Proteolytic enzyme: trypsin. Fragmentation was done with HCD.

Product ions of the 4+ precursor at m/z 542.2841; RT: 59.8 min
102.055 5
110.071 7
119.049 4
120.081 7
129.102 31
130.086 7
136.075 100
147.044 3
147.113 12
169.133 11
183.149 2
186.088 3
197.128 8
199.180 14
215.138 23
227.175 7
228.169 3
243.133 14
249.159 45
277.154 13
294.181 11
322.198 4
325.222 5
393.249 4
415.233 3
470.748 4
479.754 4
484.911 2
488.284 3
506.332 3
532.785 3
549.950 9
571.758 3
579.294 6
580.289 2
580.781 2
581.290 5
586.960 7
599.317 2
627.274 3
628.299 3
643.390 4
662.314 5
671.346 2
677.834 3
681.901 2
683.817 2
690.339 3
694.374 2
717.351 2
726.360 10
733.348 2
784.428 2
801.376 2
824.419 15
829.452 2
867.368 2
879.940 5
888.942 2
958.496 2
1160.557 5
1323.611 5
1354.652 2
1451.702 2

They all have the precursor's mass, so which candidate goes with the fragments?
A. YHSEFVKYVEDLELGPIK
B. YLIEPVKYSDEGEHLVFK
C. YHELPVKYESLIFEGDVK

B - YLIEPVKYSDEGEHLVFK.

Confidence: firm, 99%
Explained peaks: y1 (147.113) | y2 (294.181) | y3 (393.249) | y3++ (197.128) | y4 (506.332) | y5 (643.390) | y5++ (322.198) | y7 (829.452) | y7++ (415.233) | y8 (958.496) | y8++ (479.754) | y10 (1160.557) | y10++ (580.781) | y11 (1323.611) | y11++ (662.314) | y12 (1451.702) | y12++ (726.360) | y14++ (824.419) | y14+++ (549.950) | y15++ (888.942) | b2 (277.154) | y1-H2O (129.102) | y1-NH3 (130.086) | y8-H2O++ (470.748) | y12-H2O++ (717.351) | y15-H2O++ (879.940) | a2 (249.159) | internal-LI-CO (199.180) | internal-IE-CO (215.138) | internal-LI (227.175) | internal-VK (228.169) | internal-IE (243.133) | internal-PVK (325.222) | internal-PVKY (488.284) | internal-PVKYSD (690.339) | E immonium (102.055) | H immonium (110.071) | F immonium (120.081) | Y immonium (136.075)